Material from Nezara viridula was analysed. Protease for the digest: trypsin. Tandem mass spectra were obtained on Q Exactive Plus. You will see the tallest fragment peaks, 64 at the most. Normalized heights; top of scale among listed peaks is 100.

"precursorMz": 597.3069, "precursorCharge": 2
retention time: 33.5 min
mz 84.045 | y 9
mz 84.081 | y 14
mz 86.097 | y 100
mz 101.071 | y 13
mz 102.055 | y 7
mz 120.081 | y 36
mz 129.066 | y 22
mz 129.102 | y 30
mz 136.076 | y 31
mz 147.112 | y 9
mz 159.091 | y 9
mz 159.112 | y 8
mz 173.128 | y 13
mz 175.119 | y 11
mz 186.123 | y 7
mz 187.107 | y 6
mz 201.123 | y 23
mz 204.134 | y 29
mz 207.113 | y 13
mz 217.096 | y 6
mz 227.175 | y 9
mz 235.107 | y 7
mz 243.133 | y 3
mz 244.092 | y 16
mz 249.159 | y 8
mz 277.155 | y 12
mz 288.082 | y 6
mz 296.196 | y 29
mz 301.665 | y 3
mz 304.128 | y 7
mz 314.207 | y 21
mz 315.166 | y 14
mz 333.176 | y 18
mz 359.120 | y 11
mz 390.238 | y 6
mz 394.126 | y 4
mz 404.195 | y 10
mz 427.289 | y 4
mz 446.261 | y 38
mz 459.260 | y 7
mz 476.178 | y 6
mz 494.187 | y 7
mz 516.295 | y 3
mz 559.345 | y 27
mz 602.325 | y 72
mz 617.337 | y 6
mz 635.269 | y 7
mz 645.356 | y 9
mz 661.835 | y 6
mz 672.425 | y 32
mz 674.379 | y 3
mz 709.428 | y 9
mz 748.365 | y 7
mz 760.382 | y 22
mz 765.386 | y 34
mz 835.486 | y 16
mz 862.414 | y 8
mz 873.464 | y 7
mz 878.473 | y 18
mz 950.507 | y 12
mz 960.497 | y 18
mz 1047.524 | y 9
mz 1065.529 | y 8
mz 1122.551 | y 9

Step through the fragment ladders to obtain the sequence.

The precursor, m/z 597.3069 with charge state 2+, has neutral mass 1192.599 Da.

y-ion series, C-terminus onward, starting at 19.018 (water plus a proton):
y1 147.112: +128.094 = K
y2 204.134: +57.022 = G
y3 333.176: +129.042 = E
y4 446.261: +113.085 = L/I
y5 559.345: +113.084 = L/I
y6 672.425: +113.080 = L/I
y7 835.486: +163.061 = Y
y8 950.507: +115.021 = D
MH+ exceeds the last y ion by 243.10, corresponding to a gap, perhaps D + Q, or E + N, or G + W

Starting from a proton (1.007), the b series reads from the N-terminus:
b(n) 129.066: +128.059 = a gap, perhaps Q, or A + G
b(n) 244.092: +115.026 = D
b(n) 359.120: +115.028 = D
b(n) 635.269: +276.149 = a gap, perhaps L/I + Y

Partial sequence: [128.059 Da]DDYLLLEGK. Any L could be I.

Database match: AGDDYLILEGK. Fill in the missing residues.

Gap 128.059 -> AG (128.059)
The peptide's calculated mass is 1192.598 Da.

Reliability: near certain, 99%
Annotation:
imm(L/I)	86.097
y4	446.261
y6	672.425
imm(Y)	136.076
y1-H2O	129.102
y2	204.134
y5	559.345
b2	129.066
y3	333.176
b3	244.092
y7	835.486
y3-H2O	315.166
imm(K-NH3)	84.081
a2	101.071
int(YL)	277.155
y8	950.507
b4	359.120
int(LI)	227.175
y1	147.112
imm(E-H2O)	84.045
y9-H2O	1047.524
int(YL-CO)	249.159
y2-H2O	186.123
imm(E)	102.055
b6	635.269
y2-NH3	187.107
int(GDD)	288.082
int(YLI)	390.238
int(DDY)	394.126
int(LE)	243.133
Apparently also in the isolation window: LSILYPATTGR (2+), giving y1 175.119, b2 201.123, b3 314.207, b4 427.289, y6 602.325, y7 765.386, y8 878.473